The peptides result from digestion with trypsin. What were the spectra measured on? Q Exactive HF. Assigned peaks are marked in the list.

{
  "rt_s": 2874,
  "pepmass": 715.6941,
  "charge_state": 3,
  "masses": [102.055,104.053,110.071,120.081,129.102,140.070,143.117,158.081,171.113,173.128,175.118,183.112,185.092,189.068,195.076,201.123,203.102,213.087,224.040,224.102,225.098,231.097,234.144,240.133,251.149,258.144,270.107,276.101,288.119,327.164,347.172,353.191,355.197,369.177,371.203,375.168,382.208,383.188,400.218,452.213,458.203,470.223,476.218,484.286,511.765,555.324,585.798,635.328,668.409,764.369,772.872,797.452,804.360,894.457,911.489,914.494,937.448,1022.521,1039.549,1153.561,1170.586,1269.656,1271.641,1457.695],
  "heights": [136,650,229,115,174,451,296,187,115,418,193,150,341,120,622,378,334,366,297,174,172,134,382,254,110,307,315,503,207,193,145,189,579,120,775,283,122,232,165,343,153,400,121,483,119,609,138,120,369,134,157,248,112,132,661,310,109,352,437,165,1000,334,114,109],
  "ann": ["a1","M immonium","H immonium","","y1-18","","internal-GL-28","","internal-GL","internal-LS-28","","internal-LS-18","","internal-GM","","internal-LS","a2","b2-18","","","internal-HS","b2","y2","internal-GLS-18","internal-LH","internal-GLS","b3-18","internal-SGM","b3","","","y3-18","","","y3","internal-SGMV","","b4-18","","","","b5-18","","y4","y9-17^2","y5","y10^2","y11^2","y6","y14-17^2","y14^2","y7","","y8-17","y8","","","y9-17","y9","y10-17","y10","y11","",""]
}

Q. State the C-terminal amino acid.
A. K, that is, lysine.

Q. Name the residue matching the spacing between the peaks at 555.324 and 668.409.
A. The gap amounts to 113.085; the matching residue is leucine or isoleucine (L/I) at residue mass 113.084.

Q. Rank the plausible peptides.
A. ETGLSLSGMVMQNELALHSK
Match confidence: 0.99
Could also be: none found

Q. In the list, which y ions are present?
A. y2, y3, y4, y5, y6, y7, y8, y9, y10, y11 and y14.

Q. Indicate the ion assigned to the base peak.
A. The peak at m/z 1170.586 belongs to y10, i.e. the last 10 residues (MQNELALHSK), charge 1+.

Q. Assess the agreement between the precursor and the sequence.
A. Referenced to the computed m/z of 715.6941, the error is 0.0 ppm.

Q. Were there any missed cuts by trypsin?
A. There are none.